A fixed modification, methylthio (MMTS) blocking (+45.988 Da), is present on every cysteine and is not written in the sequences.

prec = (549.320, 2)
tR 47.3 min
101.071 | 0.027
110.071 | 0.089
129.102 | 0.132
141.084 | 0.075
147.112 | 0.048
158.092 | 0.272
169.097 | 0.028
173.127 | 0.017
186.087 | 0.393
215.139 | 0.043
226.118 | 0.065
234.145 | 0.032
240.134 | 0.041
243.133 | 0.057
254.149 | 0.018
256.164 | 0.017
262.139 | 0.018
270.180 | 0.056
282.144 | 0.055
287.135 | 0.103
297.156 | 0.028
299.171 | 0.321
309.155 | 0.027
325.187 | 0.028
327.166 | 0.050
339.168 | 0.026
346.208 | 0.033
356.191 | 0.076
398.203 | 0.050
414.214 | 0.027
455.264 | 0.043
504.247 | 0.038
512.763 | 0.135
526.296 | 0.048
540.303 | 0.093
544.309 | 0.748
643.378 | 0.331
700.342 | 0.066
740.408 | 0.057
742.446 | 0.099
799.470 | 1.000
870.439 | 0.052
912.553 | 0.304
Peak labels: 147.112 is y1 +K, 346.208 is y3 +QA, 544.309 is y5 +PT, 643.378 is y6 +V, 742.446 is y7 +V, 799.470 is y8 +G, 912.553 is y9 +I, 186.087 is b2 +NA, 299.171 is b3 +I, 356.191 is b4 +G, 455.264 is b5 +V, 129.102 is y1-18, 526.296 is y5-18, 282.144 is b3-17, 339.168 is b4-17, 158.092 is a2, 256.164 is internal GVV, 270.180 is internal IGV, 309.155 is internal PTQ-18, 327.166 is internal PTQ, 398.203 is internal PTQA, 101.071 is imm(Q)
Match: NAIGVVPTQAK [very strong]
Monoisotopic mass: 1096.6241 Da | Intensity explained: 79% | Bond coverage: 7 of 10 | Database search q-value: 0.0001 | Observed mass: 1096.625 Da | Order not shown by the fragments: N1-A2, P7-T8, Q9-A10

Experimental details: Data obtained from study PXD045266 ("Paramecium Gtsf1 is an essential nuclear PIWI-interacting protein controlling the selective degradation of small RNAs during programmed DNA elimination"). Derived from Paramecium triaurelia. Conditions of this sample: strain: 51; material: whole cells; time: about 1.5 h before onset of autogamy; extract: anti-FLAG immunoprecipitation. Proteolytic enzyme: trypsin. Instrument for these spectra: LTQ Orbitrap Elite.